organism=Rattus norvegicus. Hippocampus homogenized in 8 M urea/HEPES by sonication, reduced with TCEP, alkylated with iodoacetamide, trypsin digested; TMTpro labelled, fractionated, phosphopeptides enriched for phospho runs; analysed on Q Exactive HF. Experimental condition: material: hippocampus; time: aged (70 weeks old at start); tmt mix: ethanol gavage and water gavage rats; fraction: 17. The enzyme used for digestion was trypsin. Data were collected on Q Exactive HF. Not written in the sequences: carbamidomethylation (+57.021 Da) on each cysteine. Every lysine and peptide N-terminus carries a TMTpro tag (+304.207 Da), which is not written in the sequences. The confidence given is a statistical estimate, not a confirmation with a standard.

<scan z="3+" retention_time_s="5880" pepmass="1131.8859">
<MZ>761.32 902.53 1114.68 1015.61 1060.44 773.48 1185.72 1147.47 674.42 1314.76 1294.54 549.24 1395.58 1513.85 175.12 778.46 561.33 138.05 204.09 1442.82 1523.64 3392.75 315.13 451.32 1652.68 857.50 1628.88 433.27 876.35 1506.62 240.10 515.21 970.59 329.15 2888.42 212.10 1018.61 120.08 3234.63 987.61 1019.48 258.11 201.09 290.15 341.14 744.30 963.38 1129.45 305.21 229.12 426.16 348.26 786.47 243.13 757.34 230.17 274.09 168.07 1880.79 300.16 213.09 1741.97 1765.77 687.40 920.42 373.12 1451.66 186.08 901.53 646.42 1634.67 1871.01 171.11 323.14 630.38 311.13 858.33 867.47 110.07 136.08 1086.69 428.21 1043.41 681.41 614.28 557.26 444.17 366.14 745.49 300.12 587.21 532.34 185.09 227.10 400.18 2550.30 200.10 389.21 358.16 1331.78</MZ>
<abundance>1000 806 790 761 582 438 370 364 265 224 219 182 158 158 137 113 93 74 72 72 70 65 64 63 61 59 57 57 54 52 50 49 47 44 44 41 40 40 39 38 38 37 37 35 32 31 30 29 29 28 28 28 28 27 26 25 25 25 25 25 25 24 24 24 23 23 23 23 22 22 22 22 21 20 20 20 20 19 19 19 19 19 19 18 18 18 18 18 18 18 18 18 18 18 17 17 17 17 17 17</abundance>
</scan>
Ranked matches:
1) QQLVELVAEQADLEQTFSPSDPDCVDR	confident
Modifications: only the fixed ones; Molecular formula: C138[13C]7H230N36[15N]2O53S; Calculated mass: 3392.6367 Da; Error: -0.2 ppm; Intensity explained: 86%; Backbone bonds with an ion: 25 of 26; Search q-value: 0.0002; Organism: Rattus norvegicus; Neutral mass: 3392.636 Da; Order not fixed by the main ion series: P22-D23
Assigned peaks: immonium F at 120.08, VA internal at 171.11, y1 at 175.12, SP internal at 185.09, QA internal at 200.10, AE internal at 201.09, DP internal at 213.09, VE internal at 229.12, EQ-H2O internal at 240.10, EL internal at 243.13, EQ internal at 258.11, y2 at 290.15, PSD internal at 300.12, VAE internal at 300.16, cleaved tag at 305.21, AEQ-H2O internal at 311.13, QAD internal at 315.13, AEQ internal at 329.15, DLE internal at 358.16, PDC internal at 373.12, y3 at 389.21, AEQA internal at 400.18, VAEQ internal at 428.21, b1 at 433.27, EQAD internal at 444.17, y4 at 549.24, b2 at 561.33, PDCVD internal at 587.21, a3 at 646.42, b3 at 674.42, y6-NH3 at 744.30, a4 at 745.49, y6 at 761.32, b4 at 773.48, y7 at 876.35, b5 at 902.53, y8 at 963.38, a6 at 987.61, b6 at 1015.61, y9-NH3 at 1043.41, y9 at 1060.44, a7 at 1086.69, b7 at 1114.68, y10-H2O at 1129.45, y10 at 1147.47, b8 at 1185.72, y11 at 1294.54, b9 at 1314.76, y12 at 1395.58, b10 at 1442.82, y13-NH3 at 1506.62, b11 at 1513.85, y13 at 1523.64, b12 at 1628.88, y14-H2O at 1634.67, y14 at 1652.68, b13 at 1741.97, y15 at 1765.77, b14 at 1871.01, y16 at 1880.79